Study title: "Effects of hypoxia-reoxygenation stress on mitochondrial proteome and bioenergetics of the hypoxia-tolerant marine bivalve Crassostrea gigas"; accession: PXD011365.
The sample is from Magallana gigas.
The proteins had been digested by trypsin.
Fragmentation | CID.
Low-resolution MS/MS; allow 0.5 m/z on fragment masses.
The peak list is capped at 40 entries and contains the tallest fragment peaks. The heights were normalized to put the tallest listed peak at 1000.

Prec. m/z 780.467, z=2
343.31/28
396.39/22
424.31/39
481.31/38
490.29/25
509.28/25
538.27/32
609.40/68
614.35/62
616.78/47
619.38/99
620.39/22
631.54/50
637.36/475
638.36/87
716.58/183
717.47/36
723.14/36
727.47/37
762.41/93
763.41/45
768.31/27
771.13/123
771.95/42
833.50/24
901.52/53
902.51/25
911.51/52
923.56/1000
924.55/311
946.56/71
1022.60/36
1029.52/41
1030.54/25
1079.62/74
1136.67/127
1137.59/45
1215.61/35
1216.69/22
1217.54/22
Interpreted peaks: 923.56 is y(9)+, 637.36 is b(8)+, 924.55 is y(9)+ isotope, 716.58 is y(15)++, 1136.67 is y(12)+, 771.13 is prec-H2O++, 619.38 is b(8)-H2O+, 638.36 is b(8)+ isotope, 1079.62 is y(11)+, 946.56 is b(11)+, 614.35 is y(6)+, 1137.59 is y(12)+ isotope, 424.31 is b(5)+, 481.31 is b(6)+, 727.47 is y(7)+, 1022.60 is y(10)+, 538.27 is b(7)+, 833.50 is b(10)+, 620.39 is b(8)-H2O+ isotope, 396.39 is a(5)+
Best hit: GAPVVGGVPVLPTVAAR - 90%
Modifications: none
Molecular formula: C71H122N20O19
Calculated mass: 1558.9195 Da
Matched intensity: 78%
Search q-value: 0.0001
Measured neutral mass: 1558.919 Da
Order not shown by the fragments: G1-A2, P3-V5, P9-V10, P12-R17